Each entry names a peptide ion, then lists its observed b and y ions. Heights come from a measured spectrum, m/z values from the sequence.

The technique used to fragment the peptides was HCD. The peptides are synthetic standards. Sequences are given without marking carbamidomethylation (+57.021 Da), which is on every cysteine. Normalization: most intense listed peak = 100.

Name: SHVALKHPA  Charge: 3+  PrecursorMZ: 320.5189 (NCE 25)
187.108 | 100 = y2
225.098 | 66 = b2
324.167 | 40 = y3
368.229 | 14 = y7^2
387.224 | 75 = b7^2
395.204 | 33 = b4
436.759 | 22 = y8^2
508.288 | 10 = b5
636.383 | 12 = y6

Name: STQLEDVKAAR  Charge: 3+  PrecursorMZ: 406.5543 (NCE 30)
175.119 | 23 = y1
189.087 | 35 = b2
223.148 | 19 = y4^2
246.156 | 15 = y2
272.682 | 93 = y5^2
317.193 | 100 = y3
330.195 | 30 = y6^2
394.717 | 42 = y7^2
430.230 | 2 = b4
445.288 | 82 = y4
451.259 | 87 = y8^2
515.288 | 16 = y9^2
544.357 | 37 = y5
565.812 | 5 = y10^2
659.383 | 45 = y6
788.426 | 46 = y7
901.510 | 12 = y8

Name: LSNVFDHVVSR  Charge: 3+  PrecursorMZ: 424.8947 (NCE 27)
175.119 | 5 = y1
201.123 | 17 = b2
262.151 | 9 = y2
299.177 | 16 = y5^2
315.166 | 3 = b3
356.690 | 9 = y6^2
361.219 | 17 = y3
407.198 | 1 = b7^2
414.235 | 1 = b4
430.225 | 40 = y7^2
460.288 | 17 = y4
479.759 | 30 = y8^2
536.780 | 42 = y9^2
580.296 | 100 = y10^2
597.347 | 24 = y5
712.374 | 27 = y6
813.389 | 1 = b7
859.442 | 45 = y7
958.510 | 6 = y8

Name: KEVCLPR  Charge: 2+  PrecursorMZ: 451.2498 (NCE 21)
175.119 | 2 = y1
258.145 | 7 = b2
272.172 | 11 = y2
322.681 | 2 = y5^2
357.213 | 10 = b3
385.256 | 8 = y3
387.202 | 1 = y6^2
517.244 | 3 = b4
545.286 | 29 = y4
630.328 | 7 = b5
644.355 | 69 = y5
727.381 | 1 = b6
773.397 | 100 = y6

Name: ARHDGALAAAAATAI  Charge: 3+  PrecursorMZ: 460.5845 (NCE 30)
132.102 | 27 = y1
203.139 | 15 = y2
228.146 | 1 = b2
240.619 | 1 = b4^2
269.130 | 2 = b5^2
304.187 | 1 = y3
304.649 | 6 = b6^2
361.191 | 13 = b7^2
396.709 | 45 = b8^2
432.228 | 95 = b9^2
467.746 | 100 = b10^2
480.231 | 2 = b4
503.265 | 47 = b11^2
537.253 | 1 = b5
538.783 | 10 = b12^2
589.307 | 3 = b13^2
608.290 | 9 = b6
721.374 | 5 = b7
792.411 | 6 = b8
863.448 | 8 = b9
934.485 | 8 = b10
1005.522 | 4 = b11
1076.560 | 1 = b12

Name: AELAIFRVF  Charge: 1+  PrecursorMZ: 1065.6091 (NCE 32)
166.086 | 1 = y1
201.087 | 18 = b2
265.155 | 4 = y2
314.171 | 61 = b3
385.208 | 100 = b4
421.256 | 11 = y3
498.292 | 31 = b5
568.324 | 12 = y4
645.361 | 8 = b6
681.408 | 6 = y5
752.445 | 6 = y6
801.462 | 82 = b7
865.529 | 78 = y7
900.530 | 24 = b8

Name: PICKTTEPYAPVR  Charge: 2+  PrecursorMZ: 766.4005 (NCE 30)
175.119 | 10 = y1
211.144 | 25 = b2
371.175 | 53 = b3
371.240 | 19 = y3
442.277 | 7 = y4
499.270 | 25 = b4
581.317 | 8 = y10^2
600.317 | 14 = b5
605.341 | 3 = y5
661.332 | 91 = y11^2
701.365 | 5 = b6
702.393 | 99 = y6
717.874 | 17 = y12^2
830.408 | 20 = b7
831.436 | 29 = y7
932.484 | 57 = y8
1033.531 | 100 = y9
1090.524 | 2 = b9
1161.626 | 49 = y10
1321.657 | 35 = y11
1434.741 | 2 = y12

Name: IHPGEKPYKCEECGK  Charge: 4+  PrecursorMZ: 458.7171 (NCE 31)
147.113 | 4 = y1
204.134 | 5 = y2
251.150 | 49 = b2
364.165 | 8 = y3
390.835 | 11 = y9^3
391.644 | 3 = y6^2
405.224 | 1 = b4
433.534 | 1 = y10^3
455.691 | 4 = y7^2
493.208 | 5 = y4
495.555 | 2 = y12^3
527.906 | 100 = y13^3
534.267 | 2 = b5
537.223 | 5 = y8^2
573.592 | 11 = y14^3
585.750 | 26 = y9^2
622.250 | 5 = y5
649.797 | 6 = y10^2
662.362 | 1 = b6
714.318 | 2 = y11^2
742.829 | 21 = y12^2
782.281 | 12 = y6
791.355 | 6 = y13^2
910.376 | 4 = y7
1073.439 | 2 = y8
1170.492 | 4 = y9

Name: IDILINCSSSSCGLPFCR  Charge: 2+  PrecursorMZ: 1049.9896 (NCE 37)
175.119 | 17 = y1
229.118 | 44 = b2
335.150 | 9 = y2
342.202 | 96 = b3
455.286 | 26 = b4
482.218 | 4 = y3
579.271 | 100 = y4
692.355 | 6 = y5
749.376 | 13 = y6
909.407 | 11 = y7
996.439 | 12 = y8
1083.471 | 13 = y9
1170.503 | 18 = y10
1257.535 | 26 = y11
1417.566 | 22 = y12
1531.609 | 46 = y13
1644.693 | 20 = y14
1757.777 | 3 = y15

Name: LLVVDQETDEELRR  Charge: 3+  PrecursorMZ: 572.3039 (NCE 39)
175.119 | 70 = y1
222.656 | 8 = y3^2
227.175 | 90 = b2
287.177 | 7 = y4^2
326.244 | 7 = b3
351.698 | 57 = y5^2
409.212 | 7 = y6^2
444.304 | 16 = y3
459.736 | 31 = y7^2
524.257 | 10 = y8^2
573.347 | 6 = y4
588.286 | 100 = y9^2
645.800 | 57 = y10^2
695.334 | 80 = y11^2
702.389 | 26 = y5
744.868 | 100 = y12^2
801.410 | 23 = y13^2
817.416 | 7 = y6
918.464 | 9 = y7
1047.506 | 3 = y8

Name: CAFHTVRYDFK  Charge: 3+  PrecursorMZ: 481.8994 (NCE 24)
147.113 | 10 = y1
232.075 | 8 = b2
294.181 | 52 = y2
379.143 | 2 = b3
464.748 | 3 = y7^2
533.277 | 9 = y8^2
575.759 | 100 = b9^2
606.812 | 36 = y9^2
642.330 | 11 = y10^2
649.293 | 9 = b10^2

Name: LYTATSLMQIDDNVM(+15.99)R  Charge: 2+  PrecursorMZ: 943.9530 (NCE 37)
175.119 | 73 = y1
277.155 | 100 = b2
378.202 | 54 = b3
535.266 | 34 = y4
650.293 | 25 = y5
765.320 | 35 = y6
878.404 | 39 = y7
1006.462 | 28 = y8
1137.503 | 33 = y9